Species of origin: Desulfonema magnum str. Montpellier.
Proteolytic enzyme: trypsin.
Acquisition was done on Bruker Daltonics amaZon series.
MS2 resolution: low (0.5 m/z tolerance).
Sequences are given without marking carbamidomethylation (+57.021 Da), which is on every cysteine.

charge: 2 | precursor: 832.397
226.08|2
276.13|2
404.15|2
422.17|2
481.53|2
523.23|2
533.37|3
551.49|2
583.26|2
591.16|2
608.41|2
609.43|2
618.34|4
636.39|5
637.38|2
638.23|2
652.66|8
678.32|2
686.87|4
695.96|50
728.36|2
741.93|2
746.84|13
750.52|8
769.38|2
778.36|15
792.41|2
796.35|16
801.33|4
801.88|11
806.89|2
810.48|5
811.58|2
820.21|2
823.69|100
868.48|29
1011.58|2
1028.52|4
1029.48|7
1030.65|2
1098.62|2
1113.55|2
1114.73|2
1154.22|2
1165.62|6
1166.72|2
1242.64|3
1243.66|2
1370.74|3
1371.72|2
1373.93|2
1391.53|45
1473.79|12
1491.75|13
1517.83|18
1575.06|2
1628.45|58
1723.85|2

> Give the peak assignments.
422.17 -> y3; 868.48 -> y7; 1028.52 -> y8; 1165.62 -> y9; 583.26 -> y9++; 695.96 -> y11++; 1491.75 -> y12; 636.39 -> b6; 796.35 -> b7; 1113.55 -> b10; 1242.64 -> b11; 1370.74 -> b12; 1517.83 -> b13; 533.37 -> y4-H2O; 686.87 -> y11-H2O++; 1473.79 -> y12-H2O; 618.34 -> b6-H2O; 778.36 -> b7-H2O; 823.69 -> p-H2O++; 637.38 -> b6 isotope; 1166.72 -> y9 isotope; 1243.66 -> b11 isotope; 1371.72 -> b12 isotope

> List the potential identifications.
ATTPQHCPGYEQFK
Certainty: 99%

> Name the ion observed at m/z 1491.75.
The ion observed at m/z 1491.75 is y12. It represents the last 12 residues (TPQHCPGYEQFK), charge 1+.

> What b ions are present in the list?
b6, b7, b10, b11, b12 and b13.